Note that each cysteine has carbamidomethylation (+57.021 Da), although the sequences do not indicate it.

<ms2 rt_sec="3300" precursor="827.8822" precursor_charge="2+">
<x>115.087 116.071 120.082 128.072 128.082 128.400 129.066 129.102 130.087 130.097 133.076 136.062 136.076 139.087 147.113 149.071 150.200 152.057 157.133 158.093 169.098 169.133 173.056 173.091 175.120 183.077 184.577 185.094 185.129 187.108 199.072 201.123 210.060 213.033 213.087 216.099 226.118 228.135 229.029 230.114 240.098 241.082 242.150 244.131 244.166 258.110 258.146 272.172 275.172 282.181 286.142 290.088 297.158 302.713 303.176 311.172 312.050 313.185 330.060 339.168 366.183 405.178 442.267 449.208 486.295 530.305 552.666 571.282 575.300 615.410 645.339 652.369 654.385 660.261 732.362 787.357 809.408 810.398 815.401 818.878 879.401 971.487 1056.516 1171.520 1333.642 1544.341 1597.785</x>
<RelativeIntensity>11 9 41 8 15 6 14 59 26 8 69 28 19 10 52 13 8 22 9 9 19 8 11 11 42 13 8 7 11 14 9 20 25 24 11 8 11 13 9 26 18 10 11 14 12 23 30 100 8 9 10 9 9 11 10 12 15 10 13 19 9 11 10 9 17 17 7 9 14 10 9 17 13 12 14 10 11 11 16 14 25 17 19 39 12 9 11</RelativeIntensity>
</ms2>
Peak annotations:
175.120 y1
303.176 y2
530.305 y5
645.339 y6
732.362 y7
879.401 y8
258.110 b2
405.178 b3
158.093 y1-NH3
815.401 y8-CH4SO
971.487 y10-CH4SO
240.098 b2-H2O
241.082 b2-NH3
660.261 b6-NH3
230.114 a2
818.878 prec-H2O 2+
120.082 immonium F
Best match: QEFTNGVM[Oxidation]SDAGVQR (99%)
Mods: oxidation on M8
Molecular formula: C67H107N21O26S
Calculated monoisotopic mass: 1653.7417 Da
Mass error: +4.9 ppm
Explained intensity: 21%
Cleavages seen: 8 of 14
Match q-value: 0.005
Protein match: Secretory carrier-associated membrane protein (scm-1, G5EED5)
Protein's organism: Caenorhabditis elegans
Measured neutral mass: 1653.750 Da
Order not shown by the fragments: Q1-E2, T4-V7, A11-V13

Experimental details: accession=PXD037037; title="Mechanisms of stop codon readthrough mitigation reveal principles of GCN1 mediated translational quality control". Species listed for the study: Caenorhabditis elegans and Homo sapiens. Digest: trypsin. These are HCD spectra acquired on Q Exactive HF.